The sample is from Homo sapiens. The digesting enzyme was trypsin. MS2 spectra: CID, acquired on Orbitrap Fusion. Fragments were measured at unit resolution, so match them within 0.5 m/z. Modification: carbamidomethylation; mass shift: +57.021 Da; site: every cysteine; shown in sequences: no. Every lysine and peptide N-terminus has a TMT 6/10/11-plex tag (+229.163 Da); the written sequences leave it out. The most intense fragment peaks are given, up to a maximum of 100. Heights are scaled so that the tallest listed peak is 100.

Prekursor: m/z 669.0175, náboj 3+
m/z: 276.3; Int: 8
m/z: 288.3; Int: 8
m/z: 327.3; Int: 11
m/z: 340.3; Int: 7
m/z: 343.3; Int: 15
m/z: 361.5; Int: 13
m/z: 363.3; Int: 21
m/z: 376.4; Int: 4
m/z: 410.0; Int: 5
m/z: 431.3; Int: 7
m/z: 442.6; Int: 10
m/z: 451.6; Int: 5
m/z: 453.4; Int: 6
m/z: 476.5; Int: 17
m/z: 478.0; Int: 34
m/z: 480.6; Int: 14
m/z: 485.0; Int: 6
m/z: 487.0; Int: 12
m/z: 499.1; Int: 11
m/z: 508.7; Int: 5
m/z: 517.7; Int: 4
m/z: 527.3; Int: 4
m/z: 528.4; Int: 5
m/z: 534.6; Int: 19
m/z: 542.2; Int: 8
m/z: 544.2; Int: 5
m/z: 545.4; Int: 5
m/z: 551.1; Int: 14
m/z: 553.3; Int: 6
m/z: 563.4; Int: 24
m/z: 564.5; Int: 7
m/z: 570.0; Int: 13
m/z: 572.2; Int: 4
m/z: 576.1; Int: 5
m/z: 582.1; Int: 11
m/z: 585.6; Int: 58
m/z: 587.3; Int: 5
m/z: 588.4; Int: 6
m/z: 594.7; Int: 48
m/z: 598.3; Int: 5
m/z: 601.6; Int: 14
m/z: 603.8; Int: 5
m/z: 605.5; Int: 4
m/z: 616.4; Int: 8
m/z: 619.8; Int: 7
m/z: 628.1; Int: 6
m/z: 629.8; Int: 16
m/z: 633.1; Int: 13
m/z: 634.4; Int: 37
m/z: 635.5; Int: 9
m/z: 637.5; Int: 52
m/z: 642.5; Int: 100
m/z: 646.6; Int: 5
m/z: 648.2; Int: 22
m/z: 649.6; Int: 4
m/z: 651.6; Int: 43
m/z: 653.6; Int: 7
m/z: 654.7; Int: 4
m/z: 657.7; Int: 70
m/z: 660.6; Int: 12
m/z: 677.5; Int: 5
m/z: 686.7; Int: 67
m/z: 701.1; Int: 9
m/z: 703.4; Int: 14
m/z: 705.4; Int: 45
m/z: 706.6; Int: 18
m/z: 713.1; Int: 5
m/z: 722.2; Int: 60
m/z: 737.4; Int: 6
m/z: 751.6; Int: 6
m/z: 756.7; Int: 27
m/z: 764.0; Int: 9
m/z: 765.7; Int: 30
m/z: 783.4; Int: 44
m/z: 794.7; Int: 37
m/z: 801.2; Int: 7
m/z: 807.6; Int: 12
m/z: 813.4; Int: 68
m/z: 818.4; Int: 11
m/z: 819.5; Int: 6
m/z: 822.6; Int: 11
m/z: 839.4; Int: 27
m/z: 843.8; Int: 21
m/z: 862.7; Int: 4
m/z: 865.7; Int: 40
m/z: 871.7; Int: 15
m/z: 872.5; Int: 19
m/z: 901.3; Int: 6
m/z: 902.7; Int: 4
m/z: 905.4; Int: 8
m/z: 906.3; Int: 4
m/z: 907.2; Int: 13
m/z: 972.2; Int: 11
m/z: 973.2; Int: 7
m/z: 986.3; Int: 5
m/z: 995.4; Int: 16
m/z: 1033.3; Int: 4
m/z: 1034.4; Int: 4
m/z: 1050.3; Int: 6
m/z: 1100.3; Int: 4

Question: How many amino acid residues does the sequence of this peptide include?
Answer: It has 17 residues.

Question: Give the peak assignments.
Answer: 276.3 is y2 +TR; 363.3 is y3 +S; 476.5 is y4 +L; 563.4 is y5 +S; 634.4 is y6 +A; 705.4 is y7 +A; 818.4 is y8 +L; 410.0 is y8++; 905.4 is y9 +S; 453.4 is y9++; 588.4 is b3 +ETQ; 703.4 is b4 +D; 551.1 is b8++; 594.7 is b9++ +S; 686.7 is b11++ +LA; 722.2 is b12++ +A; 765.7 is b13++ +S; 865.7 is b15++ +LS; 616.4 is y6-H2O; 783.4 is b5-NH3; 585.6 is b9-H2O++; 907.2 is b16-H2O++; 564.5 is y5 isotope; 635.5 is y6 isotope; 819.5 is y8 isotope; 906.3 is y9 isotope

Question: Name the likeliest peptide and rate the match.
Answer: ETQDPTAQSLAASLSTR - confident

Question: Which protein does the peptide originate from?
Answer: von Willebrand factor A domain-containing protein 8 (VWA8, A3KMH1), residues 644 to 660.